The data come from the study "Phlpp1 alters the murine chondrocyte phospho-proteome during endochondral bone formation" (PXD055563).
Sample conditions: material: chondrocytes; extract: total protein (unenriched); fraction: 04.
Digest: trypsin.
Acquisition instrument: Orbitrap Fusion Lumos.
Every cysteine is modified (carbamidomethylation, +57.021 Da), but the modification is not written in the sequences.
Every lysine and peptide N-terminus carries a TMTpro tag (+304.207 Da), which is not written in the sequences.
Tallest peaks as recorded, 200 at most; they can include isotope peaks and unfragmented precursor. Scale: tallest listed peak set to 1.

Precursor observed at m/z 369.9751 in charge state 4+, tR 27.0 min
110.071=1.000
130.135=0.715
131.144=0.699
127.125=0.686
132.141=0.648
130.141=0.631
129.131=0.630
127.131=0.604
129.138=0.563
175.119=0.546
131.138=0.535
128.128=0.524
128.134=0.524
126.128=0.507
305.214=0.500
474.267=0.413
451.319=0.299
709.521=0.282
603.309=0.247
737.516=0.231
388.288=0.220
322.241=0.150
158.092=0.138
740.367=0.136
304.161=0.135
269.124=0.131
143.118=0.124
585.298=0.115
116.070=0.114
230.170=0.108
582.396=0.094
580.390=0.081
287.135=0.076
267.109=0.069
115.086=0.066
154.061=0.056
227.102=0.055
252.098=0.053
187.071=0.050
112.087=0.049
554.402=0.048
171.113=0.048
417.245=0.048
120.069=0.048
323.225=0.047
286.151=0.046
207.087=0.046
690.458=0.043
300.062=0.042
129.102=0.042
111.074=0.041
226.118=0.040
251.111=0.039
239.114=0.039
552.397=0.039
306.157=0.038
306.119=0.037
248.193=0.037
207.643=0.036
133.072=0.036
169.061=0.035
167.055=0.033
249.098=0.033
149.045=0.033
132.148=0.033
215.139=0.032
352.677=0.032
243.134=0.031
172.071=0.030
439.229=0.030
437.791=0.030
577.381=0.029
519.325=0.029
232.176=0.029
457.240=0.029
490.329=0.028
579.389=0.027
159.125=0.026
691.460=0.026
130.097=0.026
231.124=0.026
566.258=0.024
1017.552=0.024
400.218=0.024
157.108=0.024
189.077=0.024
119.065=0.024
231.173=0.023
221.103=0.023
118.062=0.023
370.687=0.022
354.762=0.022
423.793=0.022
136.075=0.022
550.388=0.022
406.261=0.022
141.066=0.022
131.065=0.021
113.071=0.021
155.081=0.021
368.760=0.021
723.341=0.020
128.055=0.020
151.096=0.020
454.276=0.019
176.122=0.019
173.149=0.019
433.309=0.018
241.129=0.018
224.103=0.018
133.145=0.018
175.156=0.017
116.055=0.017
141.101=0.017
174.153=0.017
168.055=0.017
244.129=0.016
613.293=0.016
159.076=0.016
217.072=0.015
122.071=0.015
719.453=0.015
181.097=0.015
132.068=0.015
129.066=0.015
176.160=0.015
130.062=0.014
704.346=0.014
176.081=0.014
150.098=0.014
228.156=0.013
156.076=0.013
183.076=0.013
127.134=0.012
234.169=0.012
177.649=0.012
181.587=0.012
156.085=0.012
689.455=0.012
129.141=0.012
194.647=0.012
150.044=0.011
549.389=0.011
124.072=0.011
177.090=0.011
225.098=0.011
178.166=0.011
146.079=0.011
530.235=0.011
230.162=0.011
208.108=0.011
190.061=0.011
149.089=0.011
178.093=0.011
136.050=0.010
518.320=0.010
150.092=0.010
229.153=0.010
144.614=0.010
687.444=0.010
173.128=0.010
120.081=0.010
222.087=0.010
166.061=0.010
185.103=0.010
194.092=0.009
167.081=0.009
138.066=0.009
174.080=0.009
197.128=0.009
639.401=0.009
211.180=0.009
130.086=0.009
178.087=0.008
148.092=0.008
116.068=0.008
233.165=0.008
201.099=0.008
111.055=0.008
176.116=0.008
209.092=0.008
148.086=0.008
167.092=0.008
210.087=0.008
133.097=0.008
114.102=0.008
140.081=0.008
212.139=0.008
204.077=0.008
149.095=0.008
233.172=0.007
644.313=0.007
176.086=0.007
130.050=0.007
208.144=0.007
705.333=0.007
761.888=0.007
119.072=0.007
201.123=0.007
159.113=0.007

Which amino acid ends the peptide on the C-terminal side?
Arginine, written R.

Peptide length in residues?
7 amino acid residues.

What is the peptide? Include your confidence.
#1 KHEGLER - 0.99

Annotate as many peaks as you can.
110.07 H immonium; 130.14 reporter; 131.14 reporter; 127.13 reporter; 132.14 reporter; 130.14 reporter; 129.13 reporter; 127.13 reporter; 129.14 reporter; 175.12 y1; 131.14 reporter; 128.13 reporter; 128.13 reporter; 126.13 reporter; 305.21 intact tag; 474.27 y4; 709.52 a1; 603.31 y5; 737.52 b1; 158.09 y1-NH3; 740.37 y6; 304.16 y2; 143.12 GL-CO internal; 585.30 y5-H2O; 287.14 y2-NH3; 267.11 HE internal; 187.07 EG internal; 112.09 R-NH3 immonium; 171.11 GL internal; 417.25 y3; 286.15 y2-H2O; 111.07 H immonium 13C; 239.11 HE-CO internal; 169.06 EG-H2O internal; 249.10 HE-H2O internal; 132.15 reporter; 215.14 LE-CO internal; 243.13 LE internal; 437.79 b2^2; 457.24 y4-NH3; 400.22 y3-NH3; 157.11 y1-H2O; 723.34 y6-NH3; 133.15 reporter; 159.08 EG-CO internal; 127.13 reporter; 129.14 reporter

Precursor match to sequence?
The deviation from the calculated m/z of 369.9749 is +0.5 ppm.